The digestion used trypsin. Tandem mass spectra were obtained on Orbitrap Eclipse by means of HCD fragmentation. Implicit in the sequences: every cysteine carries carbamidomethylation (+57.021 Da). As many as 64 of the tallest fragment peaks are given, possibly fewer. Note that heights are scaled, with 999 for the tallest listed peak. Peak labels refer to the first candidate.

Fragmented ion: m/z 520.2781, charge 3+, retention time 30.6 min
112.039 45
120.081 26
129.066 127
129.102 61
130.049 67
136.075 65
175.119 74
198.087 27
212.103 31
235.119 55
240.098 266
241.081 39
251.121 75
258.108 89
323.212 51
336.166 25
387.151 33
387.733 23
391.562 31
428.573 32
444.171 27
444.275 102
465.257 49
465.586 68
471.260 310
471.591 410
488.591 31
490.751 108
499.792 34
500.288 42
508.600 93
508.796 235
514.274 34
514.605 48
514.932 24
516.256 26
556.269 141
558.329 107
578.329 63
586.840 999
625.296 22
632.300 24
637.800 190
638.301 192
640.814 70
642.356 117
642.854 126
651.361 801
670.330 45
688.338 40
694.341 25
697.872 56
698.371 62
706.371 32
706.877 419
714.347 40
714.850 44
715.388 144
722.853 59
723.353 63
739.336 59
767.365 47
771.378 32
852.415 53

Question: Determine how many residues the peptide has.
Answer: The peptide has 13 residues.

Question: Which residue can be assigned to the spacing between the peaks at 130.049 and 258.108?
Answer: For a gap of 128.059, the match is glutamine (Q), with residue mass 128.059.

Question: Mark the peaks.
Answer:
ion	m/z
y10++	586.840
y11++	651.361
y12-NH3++	706.877
b2-H2O	240.098
y8++	508.796
y12++	715.388
b10-H2O++	556.269
y11-NH3++	642.854
y11-H2O++	642.356
y9++	558.329
y7++	444.275
b2	258.108
y1	175.119
b1	130.049
y10-NH3++	578.329
y5++	323.212
precursor-NH3+++	514.605
y4-NH3	500.288
b2-NH3	241.081
precursor-H2O+++	514.274
y8-H2O++	499.792
b3	387.151
y10+++	391.562
b4	444.171
y6++	387.733

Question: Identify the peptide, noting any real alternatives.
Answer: {"(+42.01)-SQEGVELEKSVRR": "99%"}